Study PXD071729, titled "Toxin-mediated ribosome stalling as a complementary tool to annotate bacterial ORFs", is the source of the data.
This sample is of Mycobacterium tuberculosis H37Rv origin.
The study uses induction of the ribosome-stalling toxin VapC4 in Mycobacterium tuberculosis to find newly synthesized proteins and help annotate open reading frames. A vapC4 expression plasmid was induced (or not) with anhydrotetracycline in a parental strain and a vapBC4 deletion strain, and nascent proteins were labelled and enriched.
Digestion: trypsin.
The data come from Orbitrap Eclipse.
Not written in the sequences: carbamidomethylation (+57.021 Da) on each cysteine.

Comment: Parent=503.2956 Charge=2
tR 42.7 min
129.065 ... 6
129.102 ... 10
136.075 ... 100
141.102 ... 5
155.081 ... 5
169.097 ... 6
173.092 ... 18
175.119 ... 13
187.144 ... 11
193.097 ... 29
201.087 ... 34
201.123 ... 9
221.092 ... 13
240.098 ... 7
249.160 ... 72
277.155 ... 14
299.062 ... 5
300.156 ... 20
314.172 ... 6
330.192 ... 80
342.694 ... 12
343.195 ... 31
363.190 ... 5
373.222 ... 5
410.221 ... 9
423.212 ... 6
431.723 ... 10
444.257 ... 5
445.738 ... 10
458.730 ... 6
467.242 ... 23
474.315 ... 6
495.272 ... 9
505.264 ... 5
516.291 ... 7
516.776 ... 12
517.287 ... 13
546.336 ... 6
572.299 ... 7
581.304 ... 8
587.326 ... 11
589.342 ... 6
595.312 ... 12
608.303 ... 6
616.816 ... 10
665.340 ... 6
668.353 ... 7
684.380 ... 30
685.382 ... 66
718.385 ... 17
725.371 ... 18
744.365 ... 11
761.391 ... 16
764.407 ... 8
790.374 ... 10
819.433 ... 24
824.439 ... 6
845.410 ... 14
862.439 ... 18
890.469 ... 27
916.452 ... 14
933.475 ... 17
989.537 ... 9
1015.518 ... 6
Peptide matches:
1. KLVNAGFTR | 0.90
Molecular formula: C45H76N14O12
Precursor mass error: -0.1 ppm
Intensity explained: 3%
Bonds covered: 3 of 8
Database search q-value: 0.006
From protein: Steroid C26-monooxygenase (cyp142, P9WPL5)
Species: Mycobacterium tuberculosis
Measured neutral mass: 1004.577 Da
Stretches of unproven order: K1-L2, N4-T8
Peak labels: 175.119 [y1] | 764.407 [y7] | 665.340 [y6]